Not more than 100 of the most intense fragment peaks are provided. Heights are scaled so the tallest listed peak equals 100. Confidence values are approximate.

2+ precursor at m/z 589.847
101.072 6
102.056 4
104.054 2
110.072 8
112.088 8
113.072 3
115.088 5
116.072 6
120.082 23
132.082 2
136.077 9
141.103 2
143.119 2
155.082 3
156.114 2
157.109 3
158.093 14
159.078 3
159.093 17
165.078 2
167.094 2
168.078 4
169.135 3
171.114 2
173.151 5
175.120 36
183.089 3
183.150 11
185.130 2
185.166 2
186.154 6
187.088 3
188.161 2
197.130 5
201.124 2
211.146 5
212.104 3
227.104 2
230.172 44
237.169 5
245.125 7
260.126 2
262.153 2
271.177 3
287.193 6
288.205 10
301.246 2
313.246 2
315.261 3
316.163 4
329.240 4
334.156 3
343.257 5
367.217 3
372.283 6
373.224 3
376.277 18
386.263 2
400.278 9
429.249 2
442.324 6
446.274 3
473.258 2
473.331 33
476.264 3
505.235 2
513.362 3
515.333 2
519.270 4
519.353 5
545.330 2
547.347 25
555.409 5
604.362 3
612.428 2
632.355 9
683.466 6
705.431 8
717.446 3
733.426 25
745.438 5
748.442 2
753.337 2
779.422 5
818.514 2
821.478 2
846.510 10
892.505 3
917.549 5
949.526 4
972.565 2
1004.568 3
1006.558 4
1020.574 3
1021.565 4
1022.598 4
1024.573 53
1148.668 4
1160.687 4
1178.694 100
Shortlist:
1. (+229.16)-GLFWLASR: 0.99
Chemical formula: C54[13C]4H88N13[15N]O12; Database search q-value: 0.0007; Species: Cupriavidus necator; Order taken from the database: none
Marked peaks: [(175.120, "y(1)"), (262.153, "y(2)"), (446.274, "y(4)"), (632.355, "y(5)"), (779.422, "y(6)"), (892.505, "y(7)"), (287.193, "b(1)"), (400.278, "b(2)"), (547.347, "b(3)"), (733.426, "b(4)"), (846.510, "b(5)"), (917.549, "b(6)"), (157.109, "y(1)-H2O"), (158.093, "y(1)-NH3"), (245.125, "y(2)-NH3"), (316.163, "y(3)-NH3"), (429.249, "y(4)-NH3"), (372.283, "a(2)"), (519.353, "a(3)"), (705.431, "a(4)"), (818.514, "a(5)"), (1178.694, "parent"), (112.088, "R-NH3 immonium"), (120.082, "F immonium"), (159.093, "W immonium"), (230.172, "cleaved tag")]

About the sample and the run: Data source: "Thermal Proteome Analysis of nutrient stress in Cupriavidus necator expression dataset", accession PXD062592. Sample from Cupriavidus necator H16. Proteolytic enzyme: trypsin. Instrument = Q Exactive. Fragment peaks have been charge-reduced to 1+ wherever their charge could be determined.